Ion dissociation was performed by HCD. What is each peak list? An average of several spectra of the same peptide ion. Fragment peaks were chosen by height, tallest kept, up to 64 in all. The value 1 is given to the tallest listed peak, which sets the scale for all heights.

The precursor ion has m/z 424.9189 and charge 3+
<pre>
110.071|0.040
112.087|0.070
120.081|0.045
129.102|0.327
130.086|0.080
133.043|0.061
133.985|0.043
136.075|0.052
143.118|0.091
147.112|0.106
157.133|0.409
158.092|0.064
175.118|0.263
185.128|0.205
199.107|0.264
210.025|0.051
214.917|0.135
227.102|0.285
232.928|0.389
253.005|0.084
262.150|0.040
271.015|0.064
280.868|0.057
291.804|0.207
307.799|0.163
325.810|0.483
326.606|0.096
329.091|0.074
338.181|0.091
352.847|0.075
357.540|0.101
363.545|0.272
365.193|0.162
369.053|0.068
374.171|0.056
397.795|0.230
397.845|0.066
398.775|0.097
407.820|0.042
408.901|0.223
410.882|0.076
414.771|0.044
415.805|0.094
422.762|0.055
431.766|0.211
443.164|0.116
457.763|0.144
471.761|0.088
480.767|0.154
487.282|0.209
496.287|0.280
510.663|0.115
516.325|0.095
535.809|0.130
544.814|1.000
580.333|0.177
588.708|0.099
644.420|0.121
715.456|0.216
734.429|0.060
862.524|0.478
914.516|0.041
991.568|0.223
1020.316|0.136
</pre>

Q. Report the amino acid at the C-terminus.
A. K, that is, lysine.

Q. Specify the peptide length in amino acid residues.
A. 11 residues.

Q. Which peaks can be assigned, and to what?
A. 147.112 is y1, 516.325 is y4, 644.420 is y5, 715.456 is y6, 862.524 is y7, 431.766 is y7^2, 991.568 is y8, 496.287 is y8^2, 544.814 is y9^2, 363.545 is y9^3, 580.333 is y10^2, 185.128 is b2, 129.102 is y1-18, 130.086 is y1-17, 487.282 is y8-18^2, 535.809 is y9-18^2, 157.133 is a2, 374.171 is int(PEF), 112.087 is imm R-17, 120.081 is imm F

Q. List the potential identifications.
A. LAPEFAKRNVK, 0.99